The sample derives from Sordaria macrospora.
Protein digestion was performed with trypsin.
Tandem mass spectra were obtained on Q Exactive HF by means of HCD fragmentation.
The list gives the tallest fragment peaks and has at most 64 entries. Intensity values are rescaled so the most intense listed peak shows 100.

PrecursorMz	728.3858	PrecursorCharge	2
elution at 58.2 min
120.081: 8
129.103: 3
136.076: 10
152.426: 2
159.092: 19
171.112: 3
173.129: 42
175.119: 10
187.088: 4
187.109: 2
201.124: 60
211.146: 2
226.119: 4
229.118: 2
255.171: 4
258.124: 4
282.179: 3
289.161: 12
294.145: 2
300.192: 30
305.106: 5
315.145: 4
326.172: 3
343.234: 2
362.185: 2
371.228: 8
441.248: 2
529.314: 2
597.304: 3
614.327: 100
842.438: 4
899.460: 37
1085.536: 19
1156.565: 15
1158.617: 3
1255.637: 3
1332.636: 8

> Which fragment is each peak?
y1 = 175.119, y2 = 289.161, y8 = 899.460, y9 = 1085.536, y10 = 1156.565, y11 = 1255.637, b2 = 201.124, b3 = 300.192, b4 = 371.228, b6 = 614.327, b8 = 842.438, y5-NH3 = 597.304, b3-H2O = 282.179, a2 = 173.129, a4 = 343.234, internal VA = 171.112, internal LD = 229.118, internal AW = 258.124, internal AWG = 315.145, internal LDP = 326.172, immonium W = 159.092

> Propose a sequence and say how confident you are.
SLVAWGLDPVENR (near certain, 99%)

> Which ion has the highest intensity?
What appears at m/z 614.327 is b6, namely the first 6 residues (SLVAWG), charge 1+.

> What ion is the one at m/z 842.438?
The peak at m/z 842.438 is the ion b8, which here means the first 8 residues (SLVAWGLD), charge 1+.

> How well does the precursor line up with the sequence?
We calculate m/z 728.3832, so the error is +3.6 ppm.